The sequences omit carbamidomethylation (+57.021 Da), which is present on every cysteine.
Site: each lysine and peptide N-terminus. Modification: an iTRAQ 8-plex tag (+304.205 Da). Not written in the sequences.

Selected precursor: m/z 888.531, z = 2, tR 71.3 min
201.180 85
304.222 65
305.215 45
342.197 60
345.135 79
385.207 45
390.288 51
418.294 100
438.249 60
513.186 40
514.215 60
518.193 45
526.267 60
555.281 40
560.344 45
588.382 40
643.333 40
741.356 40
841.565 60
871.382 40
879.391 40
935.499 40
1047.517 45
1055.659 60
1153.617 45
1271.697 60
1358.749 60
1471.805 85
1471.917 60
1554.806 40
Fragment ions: 841.57 y7, 1055.66 y9 +VD, 1271.70 y11 +TD, 1358.75 y12 +S, 418.29 b1 +L, 935.50 b6
Proposed peptide: LSTDVDLIVEVLR (good, 90%)
PTMs: only the fixed ones; Monoisotopic mass: 1775.0347 Da; Intensity explained: 23%; Cleavages seen: 4 of 12; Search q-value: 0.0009; From protein: La ribonucleoprotein 4B (Larp4b, A0A8I6AUI4); Species: Rattus norvegicus; Observed mass: 1775.047 Da; Residues whose order the peaks leave open: T3-D4, V5-D6, L7-R13

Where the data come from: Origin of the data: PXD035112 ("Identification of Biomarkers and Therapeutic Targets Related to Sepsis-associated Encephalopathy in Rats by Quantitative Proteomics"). The sample derives from Rattus norvegicus. Sample conditions: strain: Sprague-Dawley; material: whole brain tissue; time: 24 h after surgery; mixed groups: cecal ligation and puncture sepsis and sham surgery. The protease used was trypsin. MS instrument: TripleTOF 5600.